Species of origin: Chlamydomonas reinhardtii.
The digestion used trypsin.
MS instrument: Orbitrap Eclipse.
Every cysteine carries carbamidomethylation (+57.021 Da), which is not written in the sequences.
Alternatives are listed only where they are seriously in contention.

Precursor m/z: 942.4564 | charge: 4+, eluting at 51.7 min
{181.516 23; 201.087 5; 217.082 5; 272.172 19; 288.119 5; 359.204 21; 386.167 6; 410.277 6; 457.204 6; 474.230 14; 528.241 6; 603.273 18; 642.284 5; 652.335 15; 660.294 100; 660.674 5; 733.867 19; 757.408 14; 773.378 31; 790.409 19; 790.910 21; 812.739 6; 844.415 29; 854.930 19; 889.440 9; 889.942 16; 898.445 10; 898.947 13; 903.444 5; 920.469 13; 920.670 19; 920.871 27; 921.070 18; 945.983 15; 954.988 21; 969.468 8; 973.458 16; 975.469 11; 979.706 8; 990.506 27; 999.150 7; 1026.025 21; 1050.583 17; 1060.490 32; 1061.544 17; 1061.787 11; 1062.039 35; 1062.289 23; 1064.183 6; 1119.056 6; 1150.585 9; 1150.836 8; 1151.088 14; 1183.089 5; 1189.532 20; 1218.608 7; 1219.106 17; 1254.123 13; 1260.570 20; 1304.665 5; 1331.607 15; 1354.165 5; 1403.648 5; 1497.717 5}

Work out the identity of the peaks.
272.172 y2, 359.204 y3, 474.230 y4, 603.273 y5, 660.294 y6, 773.378 y7, 844.415 y8, 973.458 y9, 1060.490 y10, 1189.532 y11, 1260.570 y12, 1331.607 y13, 410.277 b4, 1061.544 b10, 652.335 b12^2, 733.867 b13^2, 790.409 b14^2, 854.930 b15^2, 898.445 b16^2, 954.988 b17^2, 990.506 b18^2, 660.674 b18^3, 1026.025 b19^2, 1119.056 b21^2, 1183.089 b22^2, 1218.608 b23^2, 812.739 b23^3, 1254.123 b24^2, 1354.165 b26^2, 1497.717 b29^2, 457.204 y4-NH3, 642.284 y6-H2O, 889.440 b16-H2O^2, 945.983 b17-H2O^2, 201.087 internal AE, 217.082 internal ES, 288.119 internal AES, 386.167 internal AADQ, 790.910 b14^2 iso1, 889.942 b16-H2O^2 iso1, 898.947 b16^2 iso1, 1219.106 b23^2 iso1

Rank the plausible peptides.
KPALPHDSNTLEYLESLAAADQAAAESEALGEDSPR (99%)

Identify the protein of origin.
Leucine-rich repeat-containing protein 51 (CHLRE_03g174250v5, A8IE76), residues 60 to 95.